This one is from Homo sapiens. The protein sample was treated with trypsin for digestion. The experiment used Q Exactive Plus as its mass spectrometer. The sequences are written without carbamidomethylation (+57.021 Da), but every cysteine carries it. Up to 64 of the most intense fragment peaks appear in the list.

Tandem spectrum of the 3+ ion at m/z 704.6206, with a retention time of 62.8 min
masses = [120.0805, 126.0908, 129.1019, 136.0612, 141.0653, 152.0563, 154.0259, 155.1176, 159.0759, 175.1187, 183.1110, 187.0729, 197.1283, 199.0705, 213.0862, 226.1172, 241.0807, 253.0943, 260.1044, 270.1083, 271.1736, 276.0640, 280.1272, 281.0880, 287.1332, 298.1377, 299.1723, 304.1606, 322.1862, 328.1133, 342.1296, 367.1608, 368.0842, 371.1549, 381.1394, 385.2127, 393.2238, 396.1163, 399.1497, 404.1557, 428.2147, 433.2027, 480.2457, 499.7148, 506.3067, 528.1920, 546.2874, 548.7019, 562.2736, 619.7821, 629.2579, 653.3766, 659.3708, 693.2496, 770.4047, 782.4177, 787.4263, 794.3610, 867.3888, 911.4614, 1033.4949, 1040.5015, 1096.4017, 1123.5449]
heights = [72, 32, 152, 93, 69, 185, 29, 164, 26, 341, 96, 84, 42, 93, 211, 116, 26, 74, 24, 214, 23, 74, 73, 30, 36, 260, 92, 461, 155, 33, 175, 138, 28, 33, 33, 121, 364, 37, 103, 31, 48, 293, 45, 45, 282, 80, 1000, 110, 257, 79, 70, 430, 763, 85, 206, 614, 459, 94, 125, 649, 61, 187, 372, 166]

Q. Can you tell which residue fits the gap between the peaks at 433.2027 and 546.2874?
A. Here the gap is 113.0847, a match for leucine or isoleucine (L/I) with its residue mass of 113.0841.

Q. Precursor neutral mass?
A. Multiplying (m/z − 1.00728) by 3 gives a neutral mass of 2110.840 Da.

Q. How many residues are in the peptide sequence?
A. Length: 16 residues.

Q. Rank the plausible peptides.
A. S(+79.97)LDS(+79.97)LDKCDMQILEER [99%]

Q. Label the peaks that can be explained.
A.
- 175.1187: y1+
- 183.1110: b2-H3PO4+
- 253.0943: a2+
- 260.1044: int(MQ)
- 276.0640: int(CD)
- 281.0880: b2+
- 287.1332: y2-NH3+
- 298.1377: b3-H3PO4+
- 304.1606: y2+
- 385.2127: y6-H2O++
- 396.1163: b3+
- 404.1557: int(DKC)
- 433.2027: y3+
- 546.2874: y4+
- 548.7019: b9-H3PO4++
- 659.3708: y5+
- 693.2496: b6-H3PO4+
- 770.4047: y6-NH3+
- 787.4263: y6+
- 867.3888: y14-H3PO4++
- 1033.4949: y8+
- 1096.4017: b9-H3PO4+